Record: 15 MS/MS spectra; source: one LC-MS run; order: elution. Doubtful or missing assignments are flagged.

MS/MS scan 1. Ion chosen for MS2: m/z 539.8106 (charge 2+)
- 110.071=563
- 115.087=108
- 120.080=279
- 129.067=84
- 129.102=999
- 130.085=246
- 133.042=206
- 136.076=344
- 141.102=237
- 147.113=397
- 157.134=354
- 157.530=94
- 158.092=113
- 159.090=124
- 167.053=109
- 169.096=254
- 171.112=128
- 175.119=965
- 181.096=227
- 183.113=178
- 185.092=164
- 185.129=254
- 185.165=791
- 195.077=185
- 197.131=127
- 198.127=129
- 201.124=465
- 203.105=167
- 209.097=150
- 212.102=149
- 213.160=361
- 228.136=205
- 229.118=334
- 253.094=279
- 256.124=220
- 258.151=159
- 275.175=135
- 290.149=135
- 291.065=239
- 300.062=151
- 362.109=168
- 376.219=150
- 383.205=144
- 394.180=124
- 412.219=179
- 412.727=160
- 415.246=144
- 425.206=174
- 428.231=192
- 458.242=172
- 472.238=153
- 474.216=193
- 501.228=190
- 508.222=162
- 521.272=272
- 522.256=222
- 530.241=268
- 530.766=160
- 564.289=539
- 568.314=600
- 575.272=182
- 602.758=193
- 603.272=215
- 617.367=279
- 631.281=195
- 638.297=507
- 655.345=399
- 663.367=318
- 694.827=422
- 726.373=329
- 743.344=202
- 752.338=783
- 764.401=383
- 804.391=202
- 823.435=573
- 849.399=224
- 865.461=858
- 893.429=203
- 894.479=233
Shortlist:
  VLTTVSTTQK with an M+1 precursor | 95%
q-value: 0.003 | Observed mass: 1077.607 Da (M+1 peak) | Stretches of unproven order: V1-L2, V5-T7
Annotation:
| m/z | ion |
|---|---|
| 129.102 | y1-H2O |
| 130.085 | y1-NH3 |
| 147.113 | y1 |
| 185.165 | a2 |
| 213.160 | b2 |
| 275.175 | y2 |
| 376.219 | y3 |
| 663.367 | y6 |
| 865.461 | y8 |

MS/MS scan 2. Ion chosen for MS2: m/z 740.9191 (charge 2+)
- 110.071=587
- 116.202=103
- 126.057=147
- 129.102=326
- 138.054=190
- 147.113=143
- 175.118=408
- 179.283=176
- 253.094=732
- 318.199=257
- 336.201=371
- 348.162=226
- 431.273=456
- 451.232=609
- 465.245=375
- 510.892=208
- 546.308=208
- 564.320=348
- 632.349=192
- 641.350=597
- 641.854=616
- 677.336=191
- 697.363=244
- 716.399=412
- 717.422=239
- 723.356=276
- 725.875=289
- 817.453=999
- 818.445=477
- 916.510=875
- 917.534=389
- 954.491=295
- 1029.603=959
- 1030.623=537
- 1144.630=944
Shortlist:
  VVHDIVTGIDAGKR with an M+1 precursor | 99%
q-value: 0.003 | Observed mass: 1479.824 Da (M+1 peak) | Stretches of unproven order: G8-I9, A11-K13
Annotation:
| m/z | ion |
|---|---|
| 110.071 | imm H |
| 175.118 | y1 |
| 253.094 | internal HD |
| 336.201 | b3 |
| 431.273 | y4 |
| 451.232 | b4 |
| 465.245 | internal VHDI |
| 546.308 | y5 |
| 564.320 | b5 |
| 632.349 | y12-H2O++ |
| 641.350 | y12++ |
| 641.854 | y12++ 13C |
| 716.399 | y7 |
| 817.453 | y8 |
| 916.510 | y9 |
| 1029.603 | y10 |
| 1144.630 | y11 |

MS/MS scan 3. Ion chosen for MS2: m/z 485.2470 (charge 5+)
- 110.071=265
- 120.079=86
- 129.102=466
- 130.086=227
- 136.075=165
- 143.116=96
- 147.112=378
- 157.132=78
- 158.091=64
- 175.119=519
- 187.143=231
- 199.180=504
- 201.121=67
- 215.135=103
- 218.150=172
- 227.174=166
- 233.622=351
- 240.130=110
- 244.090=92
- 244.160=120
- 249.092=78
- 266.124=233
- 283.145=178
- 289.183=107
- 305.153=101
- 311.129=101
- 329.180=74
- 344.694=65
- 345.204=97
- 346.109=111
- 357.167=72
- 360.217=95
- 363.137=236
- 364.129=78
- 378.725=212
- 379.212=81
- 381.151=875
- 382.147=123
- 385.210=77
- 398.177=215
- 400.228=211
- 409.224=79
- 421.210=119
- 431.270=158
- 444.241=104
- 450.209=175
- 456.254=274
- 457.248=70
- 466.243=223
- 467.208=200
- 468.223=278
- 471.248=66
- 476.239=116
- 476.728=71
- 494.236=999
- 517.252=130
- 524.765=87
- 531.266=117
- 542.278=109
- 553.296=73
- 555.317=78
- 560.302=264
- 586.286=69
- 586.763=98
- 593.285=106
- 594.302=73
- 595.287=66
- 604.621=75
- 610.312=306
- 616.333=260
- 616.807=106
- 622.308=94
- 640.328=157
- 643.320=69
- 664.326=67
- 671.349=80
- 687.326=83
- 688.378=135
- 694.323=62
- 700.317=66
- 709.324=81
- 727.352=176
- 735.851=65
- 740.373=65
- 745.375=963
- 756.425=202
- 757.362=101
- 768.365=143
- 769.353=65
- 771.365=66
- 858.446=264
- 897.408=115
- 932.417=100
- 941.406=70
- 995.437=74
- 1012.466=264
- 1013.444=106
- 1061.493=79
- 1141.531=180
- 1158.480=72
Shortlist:
  HQDIVALRDPSQEDEKEAAAAK with an M+1 precursor | 99%
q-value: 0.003 | Observed mass: 2421.199 Da (M+1 peak) | Stretches of unproven order: H1-Q2, A6-D9, P10-S11, E15-K16
Annotation:
| m/z | ion |
|---|---|
| 110.071 | imm H |
| 129.102 | y1-H2O |
| 130.086 | y1-NH3 |
| 147.112 | y1 |
| 201.121 | y2-NH3 |
| 218.150 | y2 |
| 266.124 | b2 |
| 289.183 | y3 |
| 329.180 | internal KEA |
| 360.217 | y4 |
| 363.137 | b3-H2O |
| 364.129 | b3-NH3 |
| 381.151 | b3 |
| 409.224 | y8++ |
| 456.254 | internal ALRD |
| 466.243 | a4 |
| 494.236 | b4 |
| 531.266 | y10++ |
| 560.302 | y6 |
| 586.286 | y11-H2O++ |
| 586.763 | y11-NH3++ |
| 595.287 | y11++ |
| 610.312 | y17+++ |
| 643.320 | y18+++ |
| 664.326 | b17+++ |
| 687.326 | y13++ |
| 735.851 | y14-H2O++ |
| 745.375 | b13++ |
| 1061.493 | y10 |

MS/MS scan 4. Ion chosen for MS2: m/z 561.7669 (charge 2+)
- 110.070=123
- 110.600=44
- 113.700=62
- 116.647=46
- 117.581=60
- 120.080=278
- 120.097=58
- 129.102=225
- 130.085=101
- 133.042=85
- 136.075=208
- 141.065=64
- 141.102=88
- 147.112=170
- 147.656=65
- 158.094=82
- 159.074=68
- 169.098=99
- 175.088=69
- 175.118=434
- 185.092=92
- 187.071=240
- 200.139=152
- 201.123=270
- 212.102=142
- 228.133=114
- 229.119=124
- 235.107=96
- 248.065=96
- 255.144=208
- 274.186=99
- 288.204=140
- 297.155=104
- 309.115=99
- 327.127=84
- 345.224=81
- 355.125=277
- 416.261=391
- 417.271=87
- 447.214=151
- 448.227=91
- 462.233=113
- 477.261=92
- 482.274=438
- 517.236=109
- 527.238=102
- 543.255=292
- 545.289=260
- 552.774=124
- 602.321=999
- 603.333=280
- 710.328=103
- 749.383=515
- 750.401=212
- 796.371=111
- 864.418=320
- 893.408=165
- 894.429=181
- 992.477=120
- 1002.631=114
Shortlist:
  EGADFGEAAVR with an M+1 precursor | 99%
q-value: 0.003 | Observed mass: 1121.519 Da (M+1 peak) | Stretches of unproven order: D4-F5, G6-E7
Annotation:
| m/z | ion |
|---|---|
| 120.080 | imm F |
| 158.094 | y1-NH3 |
| 159.074 | a2 |
| 175.118 | y1 |
| 187.071 | b2 |
| 274.186 | y2 |
| 345.224 | y3 |
| 355.125 | b4-H2O |
| 416.261 | y4 |
| 602.321 | y6 |
| 864.418 | y8 |
| 992.477 | y10 |

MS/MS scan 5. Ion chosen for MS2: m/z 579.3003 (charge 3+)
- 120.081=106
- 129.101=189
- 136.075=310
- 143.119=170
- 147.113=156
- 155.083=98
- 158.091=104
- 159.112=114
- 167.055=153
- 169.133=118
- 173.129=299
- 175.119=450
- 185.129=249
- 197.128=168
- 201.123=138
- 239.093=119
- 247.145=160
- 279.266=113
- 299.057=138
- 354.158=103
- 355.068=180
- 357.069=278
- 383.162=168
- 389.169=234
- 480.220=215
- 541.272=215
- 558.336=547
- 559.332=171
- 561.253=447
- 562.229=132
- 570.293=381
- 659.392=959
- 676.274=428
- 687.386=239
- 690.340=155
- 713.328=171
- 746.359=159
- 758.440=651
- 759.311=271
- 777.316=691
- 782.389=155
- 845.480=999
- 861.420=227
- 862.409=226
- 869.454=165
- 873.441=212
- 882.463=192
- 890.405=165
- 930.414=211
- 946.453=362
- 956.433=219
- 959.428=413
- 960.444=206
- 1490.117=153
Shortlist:
  M[+15.9949]RAGEDTISVTGNVLR with an M+1 precursor | 99%
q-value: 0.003 | Observed mass: 1734.879 Da (M+1 peak) | Stretches of unproven order: M1-E5, G12-L15
Annotation:
| m/z | ion |
|---|---|
| 158.091 | y1-NH3 |
| 173.129 | internal IS-CO |
| 175.119 | y1 |
| 201.123 | internal IS |
| 389.169 | b7++ |
| 480.220 | b9-H2O++ |
| 558.336 | y5 |
| 561.253 | b5 |
| 659.392 | y6 |
| 676.274 | b6 |
| 758.440 | y7 |
| 759.311 | b7-H2O |
| 777.316 | b7 |
| 845.480 | y8 |
| 862.409 | a8 |
| 890.405 | b8 |
| 959.428 | b9-H2O |

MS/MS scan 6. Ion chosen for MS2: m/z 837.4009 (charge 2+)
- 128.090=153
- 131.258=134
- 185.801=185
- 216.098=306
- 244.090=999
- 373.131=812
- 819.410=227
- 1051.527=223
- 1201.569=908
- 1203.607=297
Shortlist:
  NEEVPSSDDVLGHFK with an M+1 precursor | 60%
Observed mass: 1672.787 Da (M+1 peak)
Annotation:
| m/z | ion |
|---|---|
| 216.098 | a2 |
| 244.090 | b2 |
| 373.131 | b3 |
| 1201.569 | y11 |

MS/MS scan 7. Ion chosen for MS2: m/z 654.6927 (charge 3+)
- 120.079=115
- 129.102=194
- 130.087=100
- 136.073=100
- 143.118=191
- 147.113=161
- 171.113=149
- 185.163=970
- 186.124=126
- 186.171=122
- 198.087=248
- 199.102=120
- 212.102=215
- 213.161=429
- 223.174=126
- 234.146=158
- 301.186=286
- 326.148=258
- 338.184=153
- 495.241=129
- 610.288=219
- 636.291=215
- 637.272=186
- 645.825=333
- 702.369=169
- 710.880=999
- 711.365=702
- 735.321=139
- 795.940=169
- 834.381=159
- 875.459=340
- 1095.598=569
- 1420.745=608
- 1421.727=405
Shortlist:
  LVASGIPNNPPRWPEVSK with an M+1 precursor | 85%
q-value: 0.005 | Observed mass: 1961.056 Da (M+1 peak) | Stretches of unproven order: L1-V2, A3-S4, G5-I6, P7-N9, P10-V16
Annotation:
| m/z | ion |
|---|---|
| 129.102 | y1-H2O |
| 130.087 | y1-NH3 |
| 143.118 | internal VA-CO |
| 147.113 | y1 |
| 171.113 | internal VA |
| 185.163 | a2 |
| 212.102 | internal PN |
| 213.161 | b2 |
| 234.146 | y2 |
| 326.148 | internal PNN |
| 702.369 | y12-NH3++ |
| 710.880 | y12++ |
| 795.940 | y14++ |
| 1095.598 | y9 |
| 1420.745 | y12 |

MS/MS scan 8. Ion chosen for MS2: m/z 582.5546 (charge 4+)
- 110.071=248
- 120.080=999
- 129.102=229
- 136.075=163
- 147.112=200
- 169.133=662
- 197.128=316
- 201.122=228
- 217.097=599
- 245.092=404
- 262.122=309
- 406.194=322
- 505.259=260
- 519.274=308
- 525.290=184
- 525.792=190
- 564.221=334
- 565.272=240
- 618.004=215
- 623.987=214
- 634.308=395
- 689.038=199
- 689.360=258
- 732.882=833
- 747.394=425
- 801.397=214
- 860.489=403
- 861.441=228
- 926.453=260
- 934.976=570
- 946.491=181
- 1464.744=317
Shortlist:
  FNPVGPLHPQNHQLIDISGDK with an M+1 precursor | 99%
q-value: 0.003 | Observed mass: 2326.189 Da (M+1 peak) | Stretches of unproven order: F1-N2, P3-V4, G5-L7, P9-Q13, S18-G19
Annotation:
| m/z | ion |
|---|---|
| 110.071 | imm H |
| 120.080 | imm F |
| 129.102 | y1-H2O |
| 147.112 | y1 |
| 169.133 | internal PV-CO |
| 197.128 | internal PV |
| 201.122 | internal IS |
| 245.092 | b2-NH3 |
| 262.122 | b2 |
| 406.194 | y4 |
| 519.274 | y5 |
| 634.308 | y6 |
| 689.038 | b19+++ |
| 732.882 | y13++ |
| 747.394 | y7 |
| 801.397 | y14++ |
| 860.489 | y8 |
| 926.453 | y17-NH3++ |
| 934.976 | y17++ |
| 1464.744 | y13 |

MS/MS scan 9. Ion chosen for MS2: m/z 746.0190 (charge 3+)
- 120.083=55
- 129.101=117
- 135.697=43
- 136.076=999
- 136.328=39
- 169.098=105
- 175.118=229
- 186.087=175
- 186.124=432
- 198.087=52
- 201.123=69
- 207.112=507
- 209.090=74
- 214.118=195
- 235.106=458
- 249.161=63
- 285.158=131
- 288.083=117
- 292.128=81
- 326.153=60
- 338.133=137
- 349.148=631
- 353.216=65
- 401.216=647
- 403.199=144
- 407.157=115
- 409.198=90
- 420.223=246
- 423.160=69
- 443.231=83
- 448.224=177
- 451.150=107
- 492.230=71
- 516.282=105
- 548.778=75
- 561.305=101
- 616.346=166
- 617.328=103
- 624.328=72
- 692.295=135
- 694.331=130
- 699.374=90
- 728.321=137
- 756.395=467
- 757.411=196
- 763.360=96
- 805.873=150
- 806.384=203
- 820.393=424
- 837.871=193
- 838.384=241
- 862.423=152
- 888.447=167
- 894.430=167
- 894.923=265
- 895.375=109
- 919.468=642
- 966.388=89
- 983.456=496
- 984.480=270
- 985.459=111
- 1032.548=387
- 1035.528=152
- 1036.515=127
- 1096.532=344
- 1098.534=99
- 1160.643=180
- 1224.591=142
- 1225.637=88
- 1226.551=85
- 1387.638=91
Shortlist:
  YANVLGDDYQLYGM[+15.9949]SKPER with an M+1 precursor | 99%
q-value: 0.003 | Observed mass: 2235.035 Da (M+1 peak) | Stretches of unproven order: Y1-A2, G6-D8, S15-K16, P17-E18
Annotation:
| m/z | ion |
|---|---|
| 136.076 | imm Y |
| 175.118 | y1 |
| 186.087 | internal AN |
| 186.124 | internal NV-CO |
| 207.112 | a2 |
| 214.118 | internal NV |
| 235.106 | b2 |
| 288.083 | internal GDD |
| 292.128 | internal YQ |
| 349.148 | b3 |
| 401.216 | y3 |
| 407.157 | internal DYQ |
| 420.223 | a4 |
| 448.224 | b4 |
| 492.230 | y8++ |
| 548.778 | y9++ |
| 561.305 | b5 |
| 616.346 | y5 |
| 694.331 | y11++ |
| 699.374 | y6-CH4SO |
| 756.395 | y7-CH4SO |
| 763.360 | y6 |
| 805.873 | y14-CH4SO++ |
| 820.393 | y7 |
| 837.871 | y14++ |
| 894.430 | y15++ |
| 983.456 | y8 |
| 1032.548 | y9-CH4SO |
| 1096.532 | y9 |
| 1224.591 | y10 |
| 1387.638 | y11 |

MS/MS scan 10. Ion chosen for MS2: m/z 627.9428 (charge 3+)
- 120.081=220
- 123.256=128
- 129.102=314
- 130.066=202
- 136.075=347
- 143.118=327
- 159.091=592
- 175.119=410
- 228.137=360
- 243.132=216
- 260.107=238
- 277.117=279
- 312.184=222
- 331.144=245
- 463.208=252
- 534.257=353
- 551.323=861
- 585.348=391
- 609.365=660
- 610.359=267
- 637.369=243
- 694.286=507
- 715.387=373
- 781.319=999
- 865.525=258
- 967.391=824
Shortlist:
  MQAAVDQGLWSC[+57.0215]AQC[+57.0215]R with an M+1 precursor | 85%
  MQAAVDQ[+0.9840]GLWSC[+57.0215]AQC[+57.0215]R | 5%
Deamidation and a 13C precursor both add about 1 Da.
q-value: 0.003 | Observed mass: 1880.807 Da (M+1 peak) | Stretches of unproven order: M1-Q2, A4-L9, C12-A13, Q14-C15
Annotation, taking the likeliest candidate:
| m/z | ion |
|---|---|
| 159.091 | imm W |
| 175.119 | y1 |
| 260.107 | b2 |
| 331.144 | b3 |
| 463.208 | y3 |
| 694.286 | y5 |
| 781.319 | y6 |
| 967.391 | y7 |

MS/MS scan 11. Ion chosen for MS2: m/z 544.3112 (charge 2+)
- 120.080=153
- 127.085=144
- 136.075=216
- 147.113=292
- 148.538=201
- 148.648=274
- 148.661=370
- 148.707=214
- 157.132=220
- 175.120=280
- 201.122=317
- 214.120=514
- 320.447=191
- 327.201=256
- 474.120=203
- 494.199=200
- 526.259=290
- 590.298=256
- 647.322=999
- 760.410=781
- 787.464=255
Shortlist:
  AAALLGWAASR with an M+1 precursor | 90%
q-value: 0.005 | Observed mass: 1086.608 Da (M+1 peak) | Stretches of unproven order: W7-S10
Annotation:
| m/z | ion |
|---|---|
| 175.120 | y1 |
| 214.120 | b3 |
| 327.201 | b4 |
| 590.298 | y5 |
| 647.322 | y6 |
| 760.410 | y7 |

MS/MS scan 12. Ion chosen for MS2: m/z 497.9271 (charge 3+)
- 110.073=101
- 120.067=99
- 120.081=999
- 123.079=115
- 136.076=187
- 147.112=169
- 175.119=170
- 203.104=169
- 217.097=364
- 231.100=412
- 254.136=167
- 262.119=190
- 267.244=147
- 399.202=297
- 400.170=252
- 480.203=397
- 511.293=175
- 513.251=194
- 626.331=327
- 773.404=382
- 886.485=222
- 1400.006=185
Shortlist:
  FNTEIIFDHINK with an M+1 precursor | 99%
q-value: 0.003 | Observed mass: 1490.759 Da (M+1 peak) | Stretches of unproven order: F1-N2, T3-I5, H9-N11
Annotation:
| m/z | ion |
|---|---|
| 110.073 | imm H |
| 120.081 | imm F |
| 147.112 | y1 |
| 203.104 | internal TE-CO |
| 231.100 | internal TE |
| 262.119 | b2 |
| 511.293 | y4 |
| 513.251 | internal IFDH |
| 626.331 | y5 |
| 773.404 | y6 |
| 886.485 | y7 |

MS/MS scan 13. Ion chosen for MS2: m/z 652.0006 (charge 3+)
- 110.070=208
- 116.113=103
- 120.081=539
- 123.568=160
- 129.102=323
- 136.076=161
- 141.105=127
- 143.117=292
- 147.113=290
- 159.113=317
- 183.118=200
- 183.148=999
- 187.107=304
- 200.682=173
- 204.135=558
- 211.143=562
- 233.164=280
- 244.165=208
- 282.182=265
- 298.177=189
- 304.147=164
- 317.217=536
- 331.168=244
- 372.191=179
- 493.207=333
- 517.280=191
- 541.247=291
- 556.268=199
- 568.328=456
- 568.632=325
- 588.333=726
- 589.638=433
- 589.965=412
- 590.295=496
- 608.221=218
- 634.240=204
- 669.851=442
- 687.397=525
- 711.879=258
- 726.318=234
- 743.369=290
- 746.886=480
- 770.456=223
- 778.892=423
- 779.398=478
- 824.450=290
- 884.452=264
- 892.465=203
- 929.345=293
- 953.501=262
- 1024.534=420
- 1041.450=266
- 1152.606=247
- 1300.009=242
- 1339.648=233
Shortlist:
  VSPLAM[+15.9949]WQAEHVAAELGK with an M+1 precursor | 99%
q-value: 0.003 | Observed mass: 1952.980 Da (M+1 peak) | Stretches of unproven order: V1-S2, P3-L4, A13-E15
Annotation:
| m/z | ion |
|---|---|
| 110.070 | imm H |
| 129.102 | y1-H2O |
| 147.113 | y1 |
| 159.113 | y3++ |
| 187.107 | b2 |
| 204.135 | y2 |
| 282.182 | internal PLA |
| 298.177 | internal SPL |
| 317.217 | y3 |
| 588.333 | y6 |
| 669.851 | y12++ |
| 687.397 | y7 |
| 743.369 | y13++ |
| 778.892 | y14++ |
| 779.398 | y14++ 13C |
| 824.450 | y8 |
| 953.501 | y9 |
| 1024.534 | y10 |
| 1152.606 | y11 |

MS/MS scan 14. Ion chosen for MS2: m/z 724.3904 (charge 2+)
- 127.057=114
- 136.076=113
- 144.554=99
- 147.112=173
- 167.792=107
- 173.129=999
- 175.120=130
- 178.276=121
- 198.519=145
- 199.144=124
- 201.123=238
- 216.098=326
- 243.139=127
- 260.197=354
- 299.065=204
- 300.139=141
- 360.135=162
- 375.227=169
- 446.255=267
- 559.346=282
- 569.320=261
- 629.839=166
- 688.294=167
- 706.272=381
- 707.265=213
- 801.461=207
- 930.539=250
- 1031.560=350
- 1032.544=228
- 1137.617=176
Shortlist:
  SLNTTEEIIADLK with an M+1 precursor | 99%
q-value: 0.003 | Observed mass: 1446.766 Da (M+1 peak) | Stretches of unproven order: S1-L2, N3-T4, T5-E6, E7-I8
Annotation:
| m/z | ion |
|---|---|
| 147.112 | y1 |
| 173.129 | a2 |
| 201.123 | b2 |
| 216.098 | internal NT |
| 260.197 | y2 |
| 375.227 | y3 |
| 446.255 | y4 |
| 559.346 | y5 |
| 801.461 | y7 |
| 1031.560 | y9 |

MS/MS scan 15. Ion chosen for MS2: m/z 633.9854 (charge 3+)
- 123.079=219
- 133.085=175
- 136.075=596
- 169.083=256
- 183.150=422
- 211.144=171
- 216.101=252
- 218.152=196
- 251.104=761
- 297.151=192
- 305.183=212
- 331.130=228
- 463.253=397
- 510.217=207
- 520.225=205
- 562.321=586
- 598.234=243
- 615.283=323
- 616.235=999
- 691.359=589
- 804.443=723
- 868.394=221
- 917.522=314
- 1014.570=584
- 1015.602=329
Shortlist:
  DYNTDLYPILEVGTSAK with an M+1 precursor | 99%
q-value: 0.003 | Observed mass: 1898.934 Da (M+1 peak) | Stretches of unproven order: D1-Y7, G13-T14, A16-K17
Annotation:
| m/z | ion |
|---|---|
| 136.075 | imm Y |
| 183.150 | internal PI-CO |
| 211.144 | internal PI |
| 218.152 | y2 |
| 251.104 | a2 |
| 305.183 | y3 |
| 463.253 | y5 |
| 562.321 | y6 |
| 691.359 | y7 |
| 804.443 | y8 |
| 917.522 | y9 |
| 1014.570 | y10 |

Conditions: Metaproteomic profiling of the symbiont-bearing trophosome of a methane-seep tubeworm, integrated with symbiont genome and holobiont transcriptome data, to study host-symbiont interdependence. Trophosome tissue from three individuals served as replicates; there are no experimental treatment groups. Experimental condition: organism: Paraescarpia echinospica with endosymbiont; material: trophosome; setting: deep-sea cold seep. The digestion used trypsin. The peptides were measured on LTQ Orbitrap.